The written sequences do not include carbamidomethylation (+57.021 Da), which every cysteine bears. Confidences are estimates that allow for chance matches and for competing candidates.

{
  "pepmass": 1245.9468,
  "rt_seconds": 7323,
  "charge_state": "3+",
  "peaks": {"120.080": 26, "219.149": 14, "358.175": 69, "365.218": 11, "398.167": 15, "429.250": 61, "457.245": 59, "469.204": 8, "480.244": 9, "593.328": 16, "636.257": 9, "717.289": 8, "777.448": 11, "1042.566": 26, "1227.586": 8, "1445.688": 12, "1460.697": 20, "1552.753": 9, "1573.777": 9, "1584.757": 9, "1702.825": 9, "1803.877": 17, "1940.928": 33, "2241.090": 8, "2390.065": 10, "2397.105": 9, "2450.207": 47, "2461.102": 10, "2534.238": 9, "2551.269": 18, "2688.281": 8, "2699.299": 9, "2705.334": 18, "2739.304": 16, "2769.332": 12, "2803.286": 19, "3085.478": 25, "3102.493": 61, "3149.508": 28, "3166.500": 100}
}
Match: [Gln->pyro-Glu]-QVFVIPGNEAM[Oxidation]TPIAEVHTEISESDHQAILDFAK
Est. probability: 0.90
Competing matches: n/a
PTMs: cyclisation to pyroglutamate on the N-terminus and oxidation on M11 | Elemental formula: C166H255N41O55S | Theoretical neutral mass: 3734.8138 Da | Share of listed intensity explained: 76% | Cleavages seen: 16 of 33 | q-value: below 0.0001 | Source protein: Phosphoribosylamine--glycine ligase (purD, A0A811I546) | Order not shown by the fragments: Q1-F3, P6-E9, A10-M11, P13-V17, S22-D25, H26-Q27, A28-I29, F32-K34
Peak annotations: 120.080 = immonium F | 358.175 = b3 | 365.218 = y3 | 398.167 = int. PGNE | 429.250 = a4 | 457.245 = b4 | 469.204 = int. PGNEA | 480.244 = y4 | 593.328 = y5 | 777.448 = y7 | 1042.566 = y9 | 1460.697 = y13 | 1573.777 = y14 | 1702.825 = y15 | 1803.877 = y16 | 1940.928 = y17 | 2450.207 = y22 | 2534.238 = y23-NH3 | 2551.269 = y23 | 2705.334 = y25-CH4SO | 2769.332 = y25 | 3102.493 = y29-CH4SO | 3166.500 = y29

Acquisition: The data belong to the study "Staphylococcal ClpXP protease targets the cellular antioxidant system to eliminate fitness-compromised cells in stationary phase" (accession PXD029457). Species of origin: Staphylococcus aureus. The digest was prepared with trypsin. Mass spectrometer used: Orbitrap Fusion Lumos.